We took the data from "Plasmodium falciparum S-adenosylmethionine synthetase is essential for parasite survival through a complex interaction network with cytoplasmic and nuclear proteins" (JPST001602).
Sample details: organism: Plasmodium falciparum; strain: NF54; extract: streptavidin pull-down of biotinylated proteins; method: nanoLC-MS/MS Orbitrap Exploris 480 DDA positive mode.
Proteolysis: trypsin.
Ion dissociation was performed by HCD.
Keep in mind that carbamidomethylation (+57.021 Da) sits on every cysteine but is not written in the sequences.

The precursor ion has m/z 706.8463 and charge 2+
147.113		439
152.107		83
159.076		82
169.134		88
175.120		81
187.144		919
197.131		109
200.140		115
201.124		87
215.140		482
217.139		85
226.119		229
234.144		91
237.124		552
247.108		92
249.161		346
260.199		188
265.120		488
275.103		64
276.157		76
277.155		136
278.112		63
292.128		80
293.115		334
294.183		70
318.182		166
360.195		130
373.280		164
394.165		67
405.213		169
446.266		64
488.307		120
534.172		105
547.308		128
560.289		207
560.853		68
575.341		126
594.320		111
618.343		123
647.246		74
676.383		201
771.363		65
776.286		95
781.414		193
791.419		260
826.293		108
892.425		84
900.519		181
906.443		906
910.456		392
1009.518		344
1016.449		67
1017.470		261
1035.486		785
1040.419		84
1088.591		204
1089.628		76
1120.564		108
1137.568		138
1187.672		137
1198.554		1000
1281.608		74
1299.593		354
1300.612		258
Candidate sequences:
* ITYEDDTSDLLK: 0.99
PTMs: none | Chemical formula: C61H97N13O25 | Intensity explained: 60% | Bonds covered: 11 of 11 | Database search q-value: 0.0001 | Neutral mass: 1411.678 Da
Assignments: y1 147.113, y2 260.199, y3 373.280, y4 488.307, y5 575.341, y6 676.383, y7 791.419, y8 906.443, y9 1035.486, y10 1198.554, y11 1299.593, b2 215.140, b9 1040.419, y9-H2O 1017.470, y11-H2O 1281.608, b2-H2O 197.131, b3-H2O 360.195, a2 187.144, TY-CO internal 237.124, TY-H2O internal 247.108, TY internal 265.120, YE-H2O internal 275.103, YE internal 293.115
Probable second peptide in the scan: LYQVEYASEAIK (2+, m/z 707.37): b2 277.155, b3 405.213, y5 547.308, y6 618.343, y7 781.414, y8 910.456, y9 1009.518